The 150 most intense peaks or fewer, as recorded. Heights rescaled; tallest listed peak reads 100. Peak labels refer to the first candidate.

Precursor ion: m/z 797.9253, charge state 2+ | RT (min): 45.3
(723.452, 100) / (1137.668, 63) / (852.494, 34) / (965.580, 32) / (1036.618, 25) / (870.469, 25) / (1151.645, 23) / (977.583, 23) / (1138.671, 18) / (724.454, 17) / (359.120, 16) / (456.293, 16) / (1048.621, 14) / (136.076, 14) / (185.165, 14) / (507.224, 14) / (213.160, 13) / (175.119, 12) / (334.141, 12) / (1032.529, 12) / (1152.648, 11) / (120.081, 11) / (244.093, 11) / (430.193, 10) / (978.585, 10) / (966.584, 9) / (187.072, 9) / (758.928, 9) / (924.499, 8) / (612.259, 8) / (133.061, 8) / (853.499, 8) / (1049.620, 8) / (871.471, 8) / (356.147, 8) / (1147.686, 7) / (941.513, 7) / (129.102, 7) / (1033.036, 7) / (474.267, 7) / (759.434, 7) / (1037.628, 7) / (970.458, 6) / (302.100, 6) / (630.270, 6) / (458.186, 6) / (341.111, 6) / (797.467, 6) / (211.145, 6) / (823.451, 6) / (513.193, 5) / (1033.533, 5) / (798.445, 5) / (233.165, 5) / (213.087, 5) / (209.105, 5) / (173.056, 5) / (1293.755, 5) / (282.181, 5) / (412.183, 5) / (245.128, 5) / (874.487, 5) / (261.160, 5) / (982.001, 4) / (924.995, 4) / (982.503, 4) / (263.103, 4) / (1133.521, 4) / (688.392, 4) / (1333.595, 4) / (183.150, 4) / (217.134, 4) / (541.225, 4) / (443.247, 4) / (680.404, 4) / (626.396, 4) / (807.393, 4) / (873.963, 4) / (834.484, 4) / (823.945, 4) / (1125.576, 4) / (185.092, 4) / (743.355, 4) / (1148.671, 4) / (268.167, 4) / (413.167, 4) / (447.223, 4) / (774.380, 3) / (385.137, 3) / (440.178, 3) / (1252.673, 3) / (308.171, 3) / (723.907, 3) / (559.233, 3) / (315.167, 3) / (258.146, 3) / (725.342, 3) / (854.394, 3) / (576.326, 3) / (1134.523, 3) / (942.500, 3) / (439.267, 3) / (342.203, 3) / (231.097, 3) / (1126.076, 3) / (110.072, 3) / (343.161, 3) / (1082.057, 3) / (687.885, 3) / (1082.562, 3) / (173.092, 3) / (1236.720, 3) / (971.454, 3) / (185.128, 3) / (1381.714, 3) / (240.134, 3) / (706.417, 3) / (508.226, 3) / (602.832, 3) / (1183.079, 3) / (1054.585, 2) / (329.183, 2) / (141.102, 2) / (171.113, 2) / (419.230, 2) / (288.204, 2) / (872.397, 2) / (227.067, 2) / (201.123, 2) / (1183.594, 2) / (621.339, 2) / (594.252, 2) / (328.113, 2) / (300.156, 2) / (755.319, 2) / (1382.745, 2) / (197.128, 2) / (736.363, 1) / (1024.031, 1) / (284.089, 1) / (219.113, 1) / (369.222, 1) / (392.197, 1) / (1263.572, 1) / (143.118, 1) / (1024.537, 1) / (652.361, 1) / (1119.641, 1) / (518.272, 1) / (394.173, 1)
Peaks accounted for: 143.12: GL-CO internal; 171.11: GL internal; 173.06: b2; 173.09: TA internal; 175.12: y1; 183.15: LP-CO internal; 185.13: AL internal; 187.07: GE internal; 201.12: VT internal; 211.15: LP internal; 240.13: GVT-H2O internal; 244.09: GEG internal; 258.15: GVT internal; 268.17: PGL internal; 282.18: PLA internal; 284.09: b3-H2O; 302.10: b3; 329.18: GVTA internal; 341.11: b4-H2O; 343.16: GEGV internal; 359.12: b4; 430.19: a5; 439.27: y4-NH3; 440.18: b5-H2O; 456.29: y4; 458.19: b5; 541.23: b6-H2O; 559.23: b6; 612.26: b7-H2O; 626.40: y6; 630.27: b7; 706.42: y7-NH3; 723.45: y7; 724.45: y7 iso1; 725.34: b8-H2O; 743.36: b8; 834.48: y8-H2O; 852.49: y8; 853.50: y8 iso1; 854.39: b9-H2O; 872.40: b9; 965.58: y9; 966.58: y9 iso1; 1036.62: y10; 1037.63: y10 iso1; 1119.64: y11-H2O; 1137.67: y11; 1138.67: y11 iso1; 1236.72: y12; 1293.76: y13
Assignment: DGEGVTALEPGLPLAR
Confidence: 0.99
Molecular formula: C69H115N19O24; Monoisotopic mass: 1593.8362 Da; Error: -0.1 ppm; Bond coverage: 11 of 15; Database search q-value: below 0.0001; Measured neutral mass: 1593.836 Da; Order taken from the database: D1-G2, G11-L12, P13-A15

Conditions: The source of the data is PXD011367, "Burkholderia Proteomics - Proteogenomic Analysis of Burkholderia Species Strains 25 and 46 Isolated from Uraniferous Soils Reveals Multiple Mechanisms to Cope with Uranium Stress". Derived from Burkholderia sp. H5.7(2011). Experimental condition: strain: SRS-46; genome: SAMN08567954; material: cells; treatment: untreated (no uranium); dose: 0 µM uranium; time: 1 day; medium: 4 M medium with 0.04% yeast extract. Digestion enzyme: trypsin. Acquisition was done on Q Exactive.